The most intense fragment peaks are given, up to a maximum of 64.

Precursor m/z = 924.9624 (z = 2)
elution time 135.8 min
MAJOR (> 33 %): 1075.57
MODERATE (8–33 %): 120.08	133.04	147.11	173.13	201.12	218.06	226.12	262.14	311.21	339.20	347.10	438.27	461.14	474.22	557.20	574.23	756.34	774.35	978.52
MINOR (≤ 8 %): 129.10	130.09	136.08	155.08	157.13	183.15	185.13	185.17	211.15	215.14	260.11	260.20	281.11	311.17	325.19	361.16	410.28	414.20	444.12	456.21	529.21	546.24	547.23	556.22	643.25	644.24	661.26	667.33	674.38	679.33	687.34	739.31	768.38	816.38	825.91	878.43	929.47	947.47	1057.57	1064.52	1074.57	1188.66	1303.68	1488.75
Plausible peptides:
- TVC[Carbamidomethyl]GENLPPLTYDQ[Deamidated]LK | 99%
Mods: carbamidomethylation on C3 and deamidation on Q14
Error: +6.9 ppm
Explained intensity: 59%
Species: Homo sapiens
Peaks accounted for: 147.11 (y1 +K) | 260.20 (y2 +L) | 768.38 (y6) | 978.52 (y8 +PL) | 1075.57 (y9 +P) | 1188.66 (y10 +L) | 201.12 (b2 +TV) | 361.16 (b3 +C[Carbamidomethyl]) | 547.23 (b5 +GE) | 661.26 (b6 +N) | 774.35 (b7 +L) | 129.10 (y1-H2O) | 130.09 (y1-NH3) | 1057.57 (y9-H2O) | 816.38 (y14-NH3²⁺) | 529.21 (b5-H2O) | 643.25 (b6-H2O) | 644.24 (b6-NH3) | 756.34 (b7-H2O) | 173.13 (a2) | 183.15 (internal LP-CO) | 211.15 (internal LP) | 215.14 (internal LT) | 218.06 (internal C[Carbamidomethyl]G) | 260.11 (internal VC[Carbamidomethyl]) | 325.19 (internal NLP) | 347.10 (internal C[Carbamidomethyl]GE) | 414.20 (internal GENL) | 461.14 (internal C[Carbamidomethyl]GEN) | 687.34 (internal PPLTYD) | 133.04 (imm(C(cam))) | 136.08 (imm(Y))

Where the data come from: The sample comes from Homo sapiens. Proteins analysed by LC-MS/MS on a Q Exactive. Recorded for this sample: method: Q Exactive, LC-MS/MS. The proteins underwent trypsin digestion. Acquired with HCD fragmentation.